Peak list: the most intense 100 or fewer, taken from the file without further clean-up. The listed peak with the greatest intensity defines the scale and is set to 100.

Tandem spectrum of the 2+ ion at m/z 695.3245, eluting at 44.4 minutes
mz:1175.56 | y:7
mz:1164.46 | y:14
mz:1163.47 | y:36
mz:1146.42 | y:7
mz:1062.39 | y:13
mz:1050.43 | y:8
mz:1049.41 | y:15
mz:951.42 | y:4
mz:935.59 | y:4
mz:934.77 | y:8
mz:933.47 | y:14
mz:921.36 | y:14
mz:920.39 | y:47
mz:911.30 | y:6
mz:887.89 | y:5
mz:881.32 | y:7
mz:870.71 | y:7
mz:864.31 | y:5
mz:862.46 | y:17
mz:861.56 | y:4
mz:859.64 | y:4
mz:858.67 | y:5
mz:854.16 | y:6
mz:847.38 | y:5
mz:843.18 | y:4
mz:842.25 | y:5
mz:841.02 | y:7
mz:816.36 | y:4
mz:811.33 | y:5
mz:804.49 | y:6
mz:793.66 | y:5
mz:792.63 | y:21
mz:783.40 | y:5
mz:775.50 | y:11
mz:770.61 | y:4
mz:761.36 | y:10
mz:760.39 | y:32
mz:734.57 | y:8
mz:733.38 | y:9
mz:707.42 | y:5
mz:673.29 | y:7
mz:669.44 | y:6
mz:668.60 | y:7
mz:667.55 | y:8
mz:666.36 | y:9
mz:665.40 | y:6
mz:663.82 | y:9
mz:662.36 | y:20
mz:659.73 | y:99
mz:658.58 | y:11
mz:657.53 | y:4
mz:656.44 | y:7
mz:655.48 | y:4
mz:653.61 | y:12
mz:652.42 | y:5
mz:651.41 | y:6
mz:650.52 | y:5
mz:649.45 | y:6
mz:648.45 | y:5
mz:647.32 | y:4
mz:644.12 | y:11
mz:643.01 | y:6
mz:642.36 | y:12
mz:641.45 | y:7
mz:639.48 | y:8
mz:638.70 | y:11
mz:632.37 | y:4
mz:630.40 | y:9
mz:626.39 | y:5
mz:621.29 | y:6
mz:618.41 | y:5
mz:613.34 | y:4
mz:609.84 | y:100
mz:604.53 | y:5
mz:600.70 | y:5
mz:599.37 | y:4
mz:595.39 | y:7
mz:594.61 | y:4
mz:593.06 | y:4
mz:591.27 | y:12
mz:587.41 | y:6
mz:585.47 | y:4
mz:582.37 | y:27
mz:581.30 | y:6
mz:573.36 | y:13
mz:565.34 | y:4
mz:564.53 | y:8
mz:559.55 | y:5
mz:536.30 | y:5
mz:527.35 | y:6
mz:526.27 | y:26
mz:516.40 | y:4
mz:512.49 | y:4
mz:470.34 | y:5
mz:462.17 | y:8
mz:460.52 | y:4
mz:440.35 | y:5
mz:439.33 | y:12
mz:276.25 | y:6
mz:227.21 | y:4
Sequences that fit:
1. LLNEC(cam)SFSYTR 99%
Error: -3.6 ppm
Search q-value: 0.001
Source protein: UTP--glucose-1-phosphate uridylyltransferase (galU, Q88GA4)
Protein positions: 91-101
Species: Pseudomonas putida
Measured neutral mass: 1388.634 Da
Residues whose order the peaks leave open: T10-R11
Marked peaks: 920.39 -> y7 | 1163.47 -> y9 | 760.39 -> y6 | 582.37 -> y9^2+ | 526.27 -> y4 | 1049.41 -> y8 | 933.47 -> b8-H2O | 1164.46 -> y9 iso1 | 921.36 -> y7 iso1 | 573.36 -> y9-H2O^2+ | 439.33 -> y3 | 638.70 -> y10^2+ | 761.36 -> y6 iso1 | 1050.43 -> y8 iso1 | 1146.42 -> y9-NH3 | 673.29 -> y5 | 527.35 -> y4 iso1 | 276.25 -> y2 | 847.38 -> b7-NH3 | 470.34 -> b4 | 864.31 -> b7 | 227.21 -> b2 | 951.42 -> b8 | 613.34 -> b5-NH3

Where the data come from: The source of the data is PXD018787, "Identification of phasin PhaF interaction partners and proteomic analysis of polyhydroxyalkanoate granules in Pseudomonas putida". The sample derives from Pseudomonas putida KT2440. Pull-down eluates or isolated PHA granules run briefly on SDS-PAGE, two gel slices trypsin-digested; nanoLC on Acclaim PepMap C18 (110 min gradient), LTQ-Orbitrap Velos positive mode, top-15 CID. Conditions of this sample: strain: KT2440; material: PHA granules; medium: M63 nitrogen-limited minimal medium with 15 mM sodium octanoate; time: 24 hours; extract: sucrose gradient granule isolation. Protease used: trypsin. The instrument was LTQ Orbitrap Velos, and the fragmentation method was CID. Fragment masses are of low resolution, good to about 0.5 m/z.